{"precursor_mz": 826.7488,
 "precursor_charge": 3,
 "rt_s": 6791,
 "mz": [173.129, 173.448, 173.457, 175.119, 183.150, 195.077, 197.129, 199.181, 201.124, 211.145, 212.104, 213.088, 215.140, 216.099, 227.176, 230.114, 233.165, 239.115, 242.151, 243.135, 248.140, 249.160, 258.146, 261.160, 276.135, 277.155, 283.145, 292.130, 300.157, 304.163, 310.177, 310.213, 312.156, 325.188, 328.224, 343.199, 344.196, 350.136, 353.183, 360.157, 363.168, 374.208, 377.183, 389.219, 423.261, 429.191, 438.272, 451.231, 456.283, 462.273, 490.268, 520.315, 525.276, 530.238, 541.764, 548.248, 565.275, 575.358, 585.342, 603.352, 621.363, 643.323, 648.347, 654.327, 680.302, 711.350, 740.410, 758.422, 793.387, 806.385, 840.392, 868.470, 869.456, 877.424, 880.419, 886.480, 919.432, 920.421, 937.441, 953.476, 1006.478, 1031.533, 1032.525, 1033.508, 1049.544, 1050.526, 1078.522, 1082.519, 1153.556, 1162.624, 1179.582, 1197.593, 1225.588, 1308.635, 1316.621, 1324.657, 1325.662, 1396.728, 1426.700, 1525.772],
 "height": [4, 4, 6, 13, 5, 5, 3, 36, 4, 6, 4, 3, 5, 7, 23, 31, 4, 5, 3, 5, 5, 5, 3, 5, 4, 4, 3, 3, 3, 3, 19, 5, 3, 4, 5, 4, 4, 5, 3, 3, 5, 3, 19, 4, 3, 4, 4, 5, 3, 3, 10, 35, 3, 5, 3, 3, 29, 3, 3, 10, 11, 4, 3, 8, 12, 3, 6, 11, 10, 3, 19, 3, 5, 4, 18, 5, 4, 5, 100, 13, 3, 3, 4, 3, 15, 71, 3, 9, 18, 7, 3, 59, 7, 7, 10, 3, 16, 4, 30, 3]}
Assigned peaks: 310.177 is y2 +YK; 423.261 is y3 +L; 520.315 is y4 +P; 621.363 is y5 +T; 758.422 is y6 +H; 886.480 is y7 +Q; 1049.544 is y8 +Y; 525.276 is y8 2+; 1162.624 is y9 +L; 1396.728 is y11 +AY; 1525.772 is y12 +E; 344.196 is b3 +KSQ; 654.327 is b5 +FY; 711.350 is b6 +G; 840.392 is b7 +E; 953.476 is b8 +I; 1082.519 is b9 +E; 541.764 is b9 2+; 1153.556 is b10 +A; 1316.621 is b11 +Y; 603.352 is y5-H2O; 740.410 is y6-H2O; 868.470 is y7-H2O; 869.456 is y7-NH3; 1031.533 is y8-H2O; 1032.525 is y8-NH3; 300.157 is internal-GEI; 350.136 is internal-YGE; 363.168 is internal-SQF; 374.208 is internal-PLY; 429.191 is internal-YQH; 530.238 is internal-YQHT
Likeliest peptide: KSQFYGEIEAYLYQHTPLYK, high
Modified residues: none
Elemental formula: C118H168N26O33
Theoretical neutral mass: 2477.2267 Da
Error: -0.9 ppm
Matched intensity: 27%
Bonds covered: 15 of 19
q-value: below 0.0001
Protein match: Major outer membrane protein (HMPREF0397_1003, D5RCR8)
Residues whose order the peaks leave open: K1-Q3, F4-Y5, Y19-K20

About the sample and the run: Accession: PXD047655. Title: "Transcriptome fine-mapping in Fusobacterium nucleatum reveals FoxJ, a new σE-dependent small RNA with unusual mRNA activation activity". The sample analysed here came from Fusobacterium nucleatum subsp. nucleatum ATCC 23726. Conditions of this sample: strain: ATCC 23726; material: cells; genome: NZ_CP028109.1. The protein sample was treated with trypsin for digestion. The fragmentation method was HCD, and the measurements were made on Orbitrap Fusion.